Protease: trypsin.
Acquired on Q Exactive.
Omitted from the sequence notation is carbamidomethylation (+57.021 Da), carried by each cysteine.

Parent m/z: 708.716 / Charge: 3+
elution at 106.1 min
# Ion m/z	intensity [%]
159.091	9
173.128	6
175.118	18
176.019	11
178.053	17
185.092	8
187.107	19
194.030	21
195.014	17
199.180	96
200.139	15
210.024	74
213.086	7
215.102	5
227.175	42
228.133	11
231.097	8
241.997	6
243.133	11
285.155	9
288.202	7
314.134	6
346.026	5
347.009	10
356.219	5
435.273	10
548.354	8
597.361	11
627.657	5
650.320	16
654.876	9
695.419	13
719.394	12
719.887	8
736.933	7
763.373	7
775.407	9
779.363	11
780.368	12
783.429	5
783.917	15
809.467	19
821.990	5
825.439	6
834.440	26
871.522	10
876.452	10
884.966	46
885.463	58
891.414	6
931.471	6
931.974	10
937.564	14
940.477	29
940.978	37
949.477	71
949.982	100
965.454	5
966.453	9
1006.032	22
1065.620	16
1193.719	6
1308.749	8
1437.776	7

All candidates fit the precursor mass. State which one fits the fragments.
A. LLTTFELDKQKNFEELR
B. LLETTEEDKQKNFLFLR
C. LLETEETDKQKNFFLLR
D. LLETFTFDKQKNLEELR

Option B. How many b and y ions does each candidate match? 5 for A, 21 for B, 17 for C and 8 for D.

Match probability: 0.99
Fragment annotation: y15^2 M+1 = 949.982, a2 = 199.180, y15^2 = 949.477, y14^2 M+1 = 885.463, y14^2 = 884.966, b2 = 227.175, y15-17^2 = 940.978, y15-18^2 = 940.477, y13^2 = 834.440, y16^2 = 1006.032, y6 = 809.467, y1 = 175.118, y8 = 1065.620, y12^2 = 783.917, y7 = 937.564, y5 = 695.419, y11^2 = 719.394, internal LE = 243.133, y9^2 = 597.361, y14-17^2 = 876.452, y3 = 435.273, y12-17^2 = 775.407, y10^2 = 654.876, y4 = 548.354, y10 = 1308.749, internal ET = 231.097, y2 = 288.202, y11 = 1437.776, internal ET-18 = 213.086, y13-18^2 = 825.439, y9 = 1193.719, b3 = 356.219